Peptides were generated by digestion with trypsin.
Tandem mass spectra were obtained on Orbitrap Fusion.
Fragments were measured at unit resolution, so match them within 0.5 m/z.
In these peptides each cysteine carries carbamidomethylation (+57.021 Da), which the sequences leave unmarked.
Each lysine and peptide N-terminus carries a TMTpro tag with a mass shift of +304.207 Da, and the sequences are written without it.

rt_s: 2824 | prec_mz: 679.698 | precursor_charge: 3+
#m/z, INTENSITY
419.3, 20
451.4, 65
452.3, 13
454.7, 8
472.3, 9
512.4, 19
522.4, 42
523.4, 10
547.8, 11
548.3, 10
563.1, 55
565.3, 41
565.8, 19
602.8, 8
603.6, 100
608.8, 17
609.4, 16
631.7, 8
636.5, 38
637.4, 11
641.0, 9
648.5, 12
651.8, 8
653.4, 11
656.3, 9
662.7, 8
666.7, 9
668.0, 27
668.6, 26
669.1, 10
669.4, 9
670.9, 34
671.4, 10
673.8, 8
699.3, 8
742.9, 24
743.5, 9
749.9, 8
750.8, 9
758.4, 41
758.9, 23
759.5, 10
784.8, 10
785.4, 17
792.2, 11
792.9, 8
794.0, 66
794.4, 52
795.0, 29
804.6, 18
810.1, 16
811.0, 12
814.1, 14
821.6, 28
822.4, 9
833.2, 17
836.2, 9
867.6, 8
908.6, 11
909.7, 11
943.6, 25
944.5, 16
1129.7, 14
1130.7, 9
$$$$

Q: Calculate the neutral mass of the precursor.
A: With 1.00728 as the proton mass, (m/z − 1.00728) × 3 = 2036.072 Da.

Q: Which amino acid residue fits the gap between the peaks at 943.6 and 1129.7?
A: The peaks are 186.1 apart, matching tryptophan (W) with residue mass 186.1.

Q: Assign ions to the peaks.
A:
m/z 794.0: b12^2
m/z 451.4: y1
m/z 522.4: y2
m/z 565.3: b7^2
m/z 758.4: b4 or b11^2
m/z 636.5: y3
m/z 821.6: y5
m/z 943.6: b6
m/z 419.3: b1
m/z 608.8: b8^2
m/z 810.1: y12^2
m/z 944.5: b6 iso1
m/z 1129.7: b7
m/z 452.3: y1 iso1
m/z 908.6: y6
m/z 547.8: y7^2
m/z 523.4: y2 iso1
m/z 1130.7: b7 iso1
m/z 472.3: b6^2
m/z 822.4: y5 iso1
m/z 454.7: y6^2
m/z 602.8: y8-H2O^2
m/z 673.8: p-H2O^3

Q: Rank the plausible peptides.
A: NPNQGQWSGQNAK, confident, 99%

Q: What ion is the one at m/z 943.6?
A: For m/z 943.6, the assignment is b6: the first 6 residues (NPNQGQ), charge 1+.

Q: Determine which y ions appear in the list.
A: y1, y2, y3, y5, y6, y7 and y12.

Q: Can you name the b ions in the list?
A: b1, b6, b7, b8 and b12.